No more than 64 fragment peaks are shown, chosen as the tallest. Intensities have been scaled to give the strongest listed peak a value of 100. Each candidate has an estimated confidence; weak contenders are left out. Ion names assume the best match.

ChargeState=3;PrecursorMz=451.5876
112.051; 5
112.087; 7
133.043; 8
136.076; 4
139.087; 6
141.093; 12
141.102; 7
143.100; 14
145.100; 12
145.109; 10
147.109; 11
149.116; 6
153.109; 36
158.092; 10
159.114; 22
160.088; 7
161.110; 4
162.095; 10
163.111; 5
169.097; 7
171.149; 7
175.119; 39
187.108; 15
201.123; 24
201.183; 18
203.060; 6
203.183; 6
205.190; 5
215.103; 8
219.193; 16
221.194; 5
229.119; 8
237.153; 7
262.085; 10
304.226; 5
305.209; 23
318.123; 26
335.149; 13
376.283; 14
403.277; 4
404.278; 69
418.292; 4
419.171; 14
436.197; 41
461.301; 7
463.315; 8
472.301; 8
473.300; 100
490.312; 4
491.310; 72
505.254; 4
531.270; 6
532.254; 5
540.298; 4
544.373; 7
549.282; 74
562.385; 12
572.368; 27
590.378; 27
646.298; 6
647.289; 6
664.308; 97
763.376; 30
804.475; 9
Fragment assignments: b2-H2O (473.300), y5 (664.308), y4 (549.282), b2 (491.310), b1 (404.278), y3 (436.197), y1 (175.119), y6 (763.376), b3-H2O (572.368), b3 (590.378), y2-NH3 (318.123), internal DL-CO (201.123), internal SV-CO (159.114), internal SV (187.108), y3-NH3 (419.171), a1 (376.283), y2 (335.149), a3 (562.385), y1-NH3 (158.092), internal TC(cam) (262.085), b5 (804.475), a2 (463.315), internal VD (215.103), imm C(cam) (133.043), internal DL (229.119), internal SV-H2O (169.097), imm R-NH3 (112.087), y5-H2O (646.298), y4-H2O (531.270), y4-NH3 (532.254)
Rank 1: (itraq8)-VSVVDLTC(cam)R (prob. 0.99)
Modifications: an iTRAQ 8-plex tag on the N-terminus and carbamidomethylation on C8
Chemical formula: C50[13C]7H101N16[15N]O18S
Calculated mass: 1351.7436 Da
Mass error: -2.0 ppm
Intensity explained: 73%
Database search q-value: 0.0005
Stretches of unproven order: none

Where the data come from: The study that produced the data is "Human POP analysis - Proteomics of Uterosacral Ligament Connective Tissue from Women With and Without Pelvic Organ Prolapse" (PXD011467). The material is from Homo sapiens. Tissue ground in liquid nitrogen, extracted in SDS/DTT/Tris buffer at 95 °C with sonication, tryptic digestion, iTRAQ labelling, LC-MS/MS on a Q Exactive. Recorded for this sample: material: uterosacral ligament connective tissue. Proteolysis: trypsin. Data acquired on Q Exactive.